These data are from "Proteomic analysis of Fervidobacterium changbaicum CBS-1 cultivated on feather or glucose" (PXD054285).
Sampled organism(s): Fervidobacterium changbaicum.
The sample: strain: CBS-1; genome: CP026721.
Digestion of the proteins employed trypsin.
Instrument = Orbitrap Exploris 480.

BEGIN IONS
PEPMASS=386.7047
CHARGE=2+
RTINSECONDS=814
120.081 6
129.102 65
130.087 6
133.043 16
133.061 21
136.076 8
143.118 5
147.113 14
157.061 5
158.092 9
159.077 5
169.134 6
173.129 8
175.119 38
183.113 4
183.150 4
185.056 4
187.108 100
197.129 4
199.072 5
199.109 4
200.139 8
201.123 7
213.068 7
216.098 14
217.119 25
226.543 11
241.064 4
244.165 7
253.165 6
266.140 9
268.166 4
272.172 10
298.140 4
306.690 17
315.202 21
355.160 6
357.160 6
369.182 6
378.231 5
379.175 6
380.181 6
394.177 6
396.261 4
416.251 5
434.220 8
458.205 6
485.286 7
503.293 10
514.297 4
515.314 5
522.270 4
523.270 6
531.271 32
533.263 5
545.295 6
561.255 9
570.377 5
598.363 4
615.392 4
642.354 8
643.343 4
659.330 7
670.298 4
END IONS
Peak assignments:
- 217.119: y2
- 416.251: y4
- 515.314: y5
- 306.690: y6^2
- 357.160: b3
- 199.109: y2-H2O
- 133.043: a1
Call: C(cam)PVAKPT
Chance of being right: 55%
Also possible: something unlisted [45%]